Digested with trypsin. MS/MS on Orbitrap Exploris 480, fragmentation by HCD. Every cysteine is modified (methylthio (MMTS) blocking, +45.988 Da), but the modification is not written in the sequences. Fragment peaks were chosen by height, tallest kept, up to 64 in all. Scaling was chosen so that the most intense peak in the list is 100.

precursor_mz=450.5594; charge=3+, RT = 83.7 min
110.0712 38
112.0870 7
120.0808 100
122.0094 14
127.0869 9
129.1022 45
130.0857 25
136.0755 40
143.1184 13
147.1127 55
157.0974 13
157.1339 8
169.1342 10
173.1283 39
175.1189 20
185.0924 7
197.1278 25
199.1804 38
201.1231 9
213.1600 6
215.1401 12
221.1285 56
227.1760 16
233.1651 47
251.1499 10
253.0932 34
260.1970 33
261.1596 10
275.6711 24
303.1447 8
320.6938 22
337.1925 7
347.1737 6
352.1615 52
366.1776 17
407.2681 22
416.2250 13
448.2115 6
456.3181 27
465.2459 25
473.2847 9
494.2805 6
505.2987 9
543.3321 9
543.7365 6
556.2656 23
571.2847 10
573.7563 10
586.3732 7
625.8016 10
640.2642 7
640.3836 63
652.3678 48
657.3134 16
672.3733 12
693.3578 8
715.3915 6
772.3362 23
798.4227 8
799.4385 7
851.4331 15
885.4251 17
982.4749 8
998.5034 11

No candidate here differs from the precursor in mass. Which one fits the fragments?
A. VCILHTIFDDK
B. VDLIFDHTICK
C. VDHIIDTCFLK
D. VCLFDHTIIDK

C (VDHIIDTCFLK). b and y ion matches: 2 for A, 2 for B, 12 for C and 2 for D.

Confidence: very strong
Peak identities:
F immonium	120.08
y1	147.11
b3	352.16
y1-H2O	129.10
H immonium	110.07
y2	260.20
b4	465.25
y1-NH3	130.09
y6	772.34
y4	556.27
y3	407.27
y7	885.43
int(DHI)	366.18
y5	657.31
y8	998.50
y10^2+	625.80
b6	693.36